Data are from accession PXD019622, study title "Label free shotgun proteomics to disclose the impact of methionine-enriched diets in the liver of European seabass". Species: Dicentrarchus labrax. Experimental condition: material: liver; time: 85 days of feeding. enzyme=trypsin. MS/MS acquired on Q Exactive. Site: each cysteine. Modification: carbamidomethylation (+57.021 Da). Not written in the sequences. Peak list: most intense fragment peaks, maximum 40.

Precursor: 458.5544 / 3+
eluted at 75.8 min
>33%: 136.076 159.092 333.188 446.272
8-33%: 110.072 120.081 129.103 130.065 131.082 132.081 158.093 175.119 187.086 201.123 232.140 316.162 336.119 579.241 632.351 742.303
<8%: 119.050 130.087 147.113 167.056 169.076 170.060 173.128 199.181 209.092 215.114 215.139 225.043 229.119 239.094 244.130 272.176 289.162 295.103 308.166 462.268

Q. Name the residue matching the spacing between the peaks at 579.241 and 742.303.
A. Difference 163.062, in line with tyrosine (Y) (residue mass 163.063).

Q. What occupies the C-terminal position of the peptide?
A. R, that is, arginine.

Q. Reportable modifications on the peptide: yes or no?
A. No modifications to list.

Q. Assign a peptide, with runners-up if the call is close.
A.
1. DKDGYYWITGR [99%]

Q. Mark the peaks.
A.
mz,ion
175.119,y1 +R
232.140,y2 +G
333.188,y3 +T
446.272,y4 +I
632.351,y5 +W
244.130,b2 +DK
579.241,b5 +DGY
742.303,b6 +Y
158.093,y1-NH3
215.114,y2-NH3
316.162,y3-NH3
308.166,y5-NH3++
215.139,internal-IT
336.119,internal-DGY
136.076,Y immonium
159.092,W immonium